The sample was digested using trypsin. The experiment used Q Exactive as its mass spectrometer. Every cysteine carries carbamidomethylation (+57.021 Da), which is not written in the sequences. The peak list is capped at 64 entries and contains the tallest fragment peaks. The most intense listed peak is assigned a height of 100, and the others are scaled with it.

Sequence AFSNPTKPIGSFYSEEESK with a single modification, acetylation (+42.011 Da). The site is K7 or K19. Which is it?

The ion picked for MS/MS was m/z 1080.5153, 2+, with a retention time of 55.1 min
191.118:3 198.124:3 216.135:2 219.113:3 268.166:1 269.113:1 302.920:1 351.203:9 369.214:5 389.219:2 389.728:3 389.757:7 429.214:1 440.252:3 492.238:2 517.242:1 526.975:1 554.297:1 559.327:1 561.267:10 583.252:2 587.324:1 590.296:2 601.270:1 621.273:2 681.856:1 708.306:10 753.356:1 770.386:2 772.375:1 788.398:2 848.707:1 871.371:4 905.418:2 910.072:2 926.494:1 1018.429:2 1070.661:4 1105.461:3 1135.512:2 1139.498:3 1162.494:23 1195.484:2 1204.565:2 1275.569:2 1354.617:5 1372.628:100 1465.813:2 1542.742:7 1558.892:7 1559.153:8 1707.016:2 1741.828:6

Agreement with y6 at 708.306, y10 at 1162.494 and y12 at 1372.628 is found for K7 but not for K19. The peptide is AFSNPTK(ac)PIGSFYSEEESK; the site is K7.

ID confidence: fairly confident
Fragment matches: {"a2": 191.118, "y2-H2O": 216.135, "b2": 219.113, "int. K(ac)P": 268.166, "int. PTK(ac)-H2O": 351.203, "int. PTK(ac)": 369.214, "y4": 492.238, "b5": 517.242, "b6-NH3": 601.270, "y5": 621.273, "y6": 708.306, "b14++": 770.386, "b7": 788.398, "y7": 871.371, "y8": 1018.429, "y9": 1105.461, "y10": 1162.494, "y11": 1275.569, "y12-H2O": 1354.617, "y12": 1372.628, "y13": 1542.742}